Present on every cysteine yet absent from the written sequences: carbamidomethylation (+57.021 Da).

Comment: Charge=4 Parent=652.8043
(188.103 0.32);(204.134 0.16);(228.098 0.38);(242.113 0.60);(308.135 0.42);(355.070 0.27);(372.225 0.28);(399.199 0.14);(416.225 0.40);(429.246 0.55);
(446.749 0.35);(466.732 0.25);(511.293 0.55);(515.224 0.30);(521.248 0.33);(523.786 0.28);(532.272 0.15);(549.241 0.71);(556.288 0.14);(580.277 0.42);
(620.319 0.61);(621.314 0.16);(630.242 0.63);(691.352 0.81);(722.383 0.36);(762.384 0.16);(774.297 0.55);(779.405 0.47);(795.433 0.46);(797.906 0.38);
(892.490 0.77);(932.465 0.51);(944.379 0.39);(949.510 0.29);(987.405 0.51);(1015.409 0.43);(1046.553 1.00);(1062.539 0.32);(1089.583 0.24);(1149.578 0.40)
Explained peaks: y2 204.134; y4 372.225; y5 429.246; y9 795.433; y10 892.490; y10 2+ 446.749; y11 949.510; y12 1046.553; y12 2+ 523.786; y18 2+ 797.906; y18 3+ 532.272; b5 515.224; y6-NH3 511.293; internal P[Oxidation]GA 242.113; internal P[Oxidation]GH 308.135; internal P[Oxidation]GAP[Oxidation]GH 549.241
Call: GDRGENGSP[Oxidation]GAP[Oxidation]GAP[Oxidation]GHPGPP[Oxidation]GPVGPAGK
ID confidence: very low, 30%
Alternative assignments: something else, medium, 70%
Measured neutral mass: 2607.188 Da

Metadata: This sample is of Homo sapiens origin. Recorded for this sample: material: skin, hip; extract: insoluble ECM fraction (CNBr digest). Digestion protease: trypsin. How were the spectra acquired? On LTQ Orbitrap Velos, using HCD.